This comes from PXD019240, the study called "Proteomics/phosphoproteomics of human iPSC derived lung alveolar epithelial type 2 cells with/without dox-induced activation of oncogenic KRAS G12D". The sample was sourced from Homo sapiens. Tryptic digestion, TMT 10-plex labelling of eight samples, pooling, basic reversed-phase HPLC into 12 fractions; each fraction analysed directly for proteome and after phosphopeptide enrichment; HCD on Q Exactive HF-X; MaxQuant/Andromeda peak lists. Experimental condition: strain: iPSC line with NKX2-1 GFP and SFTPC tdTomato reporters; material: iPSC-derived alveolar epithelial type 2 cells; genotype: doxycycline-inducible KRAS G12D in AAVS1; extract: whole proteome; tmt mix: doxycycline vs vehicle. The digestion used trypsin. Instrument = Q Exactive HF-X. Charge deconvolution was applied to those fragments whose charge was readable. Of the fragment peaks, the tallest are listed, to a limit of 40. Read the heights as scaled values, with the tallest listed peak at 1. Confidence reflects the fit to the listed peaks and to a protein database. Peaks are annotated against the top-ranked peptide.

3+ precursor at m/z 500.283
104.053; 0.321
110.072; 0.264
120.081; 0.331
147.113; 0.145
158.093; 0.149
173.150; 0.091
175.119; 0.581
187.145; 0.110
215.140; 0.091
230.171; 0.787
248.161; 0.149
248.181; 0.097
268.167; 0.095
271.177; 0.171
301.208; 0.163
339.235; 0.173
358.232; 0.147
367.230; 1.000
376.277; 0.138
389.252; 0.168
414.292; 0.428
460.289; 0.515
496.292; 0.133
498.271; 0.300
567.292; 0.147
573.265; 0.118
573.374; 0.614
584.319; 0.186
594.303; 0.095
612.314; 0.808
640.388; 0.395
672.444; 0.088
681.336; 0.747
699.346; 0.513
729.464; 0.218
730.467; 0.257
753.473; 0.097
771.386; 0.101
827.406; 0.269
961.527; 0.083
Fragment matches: b1 = 367.230, b3 = 612.314, cleaved tag = 230.171, b4-H2O = 681.336, y5 = 573.374, y1 = 175.119, y4 = 460.289, b4 = 699.346, immonium M = 104.053, b2 = 498.271, b6 = 827.406, immonium H = 110.072, y7 = 729.464, a3 = 584.319, a1 = 339.235, y2-NH3 = 271.177, y3 = 389.252, y1-NH3 = 158.093, TL-CO internal = 187.145, b3-H2O = 594.303, TL internal = 215.140, y6 = 672.444
Assignment: (+229.16)-HMNSAGVLATLR - confident, 99%
Chemical formula: C61[13C]4H112N19[15N]O18S | Bonds covered: 10 of 11 | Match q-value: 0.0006 | Protein: 3'(2'),5'-bisphosphate nucleotidase 1 (BPNT1, O95861) | Position in protein: 278-289 | Species: Homo sapiens | Observed mass: 1497.827 Da